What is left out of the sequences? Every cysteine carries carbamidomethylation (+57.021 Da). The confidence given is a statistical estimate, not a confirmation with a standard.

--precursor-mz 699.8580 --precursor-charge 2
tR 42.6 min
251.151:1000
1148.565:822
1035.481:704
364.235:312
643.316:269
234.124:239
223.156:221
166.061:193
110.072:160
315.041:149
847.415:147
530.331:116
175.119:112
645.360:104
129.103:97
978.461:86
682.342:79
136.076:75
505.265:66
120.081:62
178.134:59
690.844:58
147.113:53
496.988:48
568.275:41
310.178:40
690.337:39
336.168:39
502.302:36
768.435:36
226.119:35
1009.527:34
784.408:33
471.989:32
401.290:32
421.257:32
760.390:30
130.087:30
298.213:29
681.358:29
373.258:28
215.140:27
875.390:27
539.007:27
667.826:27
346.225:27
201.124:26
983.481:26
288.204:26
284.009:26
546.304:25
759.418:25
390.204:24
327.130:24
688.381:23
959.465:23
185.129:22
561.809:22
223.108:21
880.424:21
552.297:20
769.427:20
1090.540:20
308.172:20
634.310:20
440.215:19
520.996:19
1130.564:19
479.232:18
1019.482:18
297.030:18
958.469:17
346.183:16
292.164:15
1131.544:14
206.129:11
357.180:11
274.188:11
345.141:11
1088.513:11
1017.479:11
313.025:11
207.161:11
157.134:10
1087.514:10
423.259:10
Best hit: LHLGMSDDEILR
Match probability: 99%
Other candidates: none
Formula: C59H99N17O20S
Matched intensity: 65%
Bond coverage: 11 of 11
Protein match: E3 ubiquitin-protein ligase UBR3 (UBR3, Q6ZT12)
Organism: Homo sapiens
Observed mass: 1397.701 Da
Peak assignments:
imm. H 110.072
y1 175.119
a2 223.156
b2 251.151
y2 288.204
internal-HLG 308.172
b3-H2O 346.225
b3 364.235
y3 401.290
b4 421.257
y4 530.331
b5 552.297
y11-H2O++ 634.310
y11++ 643.316
y5 645.360
y6 760.390
y7 847.415
y8 978.461
y9-H2O 1017.479
y9 1035.481
y10-H2O 1130.564
y10-NH3 1131.544
y10 1148.565

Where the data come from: The sample under study is from Homo sapiens. Protease used: trypsin. Fragmentation mode: HCD.